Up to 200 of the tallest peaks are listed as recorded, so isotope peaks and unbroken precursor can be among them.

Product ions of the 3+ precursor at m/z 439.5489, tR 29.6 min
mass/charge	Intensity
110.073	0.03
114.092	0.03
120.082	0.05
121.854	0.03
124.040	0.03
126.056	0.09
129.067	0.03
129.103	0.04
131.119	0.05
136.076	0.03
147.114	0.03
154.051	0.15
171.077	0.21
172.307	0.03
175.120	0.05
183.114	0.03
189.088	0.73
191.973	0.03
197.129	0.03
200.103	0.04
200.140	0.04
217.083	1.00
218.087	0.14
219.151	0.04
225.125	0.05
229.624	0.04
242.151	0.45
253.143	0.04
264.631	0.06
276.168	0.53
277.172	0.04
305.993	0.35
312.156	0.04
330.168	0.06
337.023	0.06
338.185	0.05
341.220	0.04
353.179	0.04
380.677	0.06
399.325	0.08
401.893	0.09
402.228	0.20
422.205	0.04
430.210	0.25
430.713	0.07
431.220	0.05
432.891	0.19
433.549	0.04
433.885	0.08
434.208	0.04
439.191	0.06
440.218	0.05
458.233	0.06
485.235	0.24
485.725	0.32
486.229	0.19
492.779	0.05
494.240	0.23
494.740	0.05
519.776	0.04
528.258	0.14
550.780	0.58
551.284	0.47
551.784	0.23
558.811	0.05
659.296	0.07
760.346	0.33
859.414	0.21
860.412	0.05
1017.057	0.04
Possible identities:
- SELQVTMHDTR (prob. 99%)
Molecular formula: C53H89N17O20S
Theoretical neutral mass: 1315.6190 Da
Error: +4.4 ppm
Intensity explained: 71%
Bond coverage: 8 of 10
Protein: Basal cell adhesion molecule (BCAM, P50895)
Species: Homo sapiens
Observed mass: 1315.625 Da
Order not shown by the fragments: S1-E2, H8-D9
Labelled peaks:
- y1, 175.120
- y2, 276.168
- y4, 528.258
- y4^2+, 264.631
- y5, 659.296
- y6, 760.346
- y6^2+, 380.677
- y7, 859.414
- y7^2+, 430.210
- y8^2+, 494.240
- y9^2+, 550.780
- b2, 217.083
- b3, 330.168
- y8-H2O^2+, 485.235
- y8-NH3^2+, 485.725
- b3-H2O, 312.156
- a2, 189.088
- p-H2O^3+, 433.549
- int LQ, 242.151
- int LQV, 341.220
- immonium H, 110.073
- b2 M+1, 218.087
- y2 M+1, 277.172
- y7^2+ M+1, 430.713
- y8-NH3^2+ M+1, 486.229
- y8^2+ M+1, 494.740
- y9^2+ M+1, 551.284
- y9^2+ M+2, 551.784
- y7 M+1, 860.412

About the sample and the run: The sample is from Homo sapiens. MS/MS fragmentation: HCD.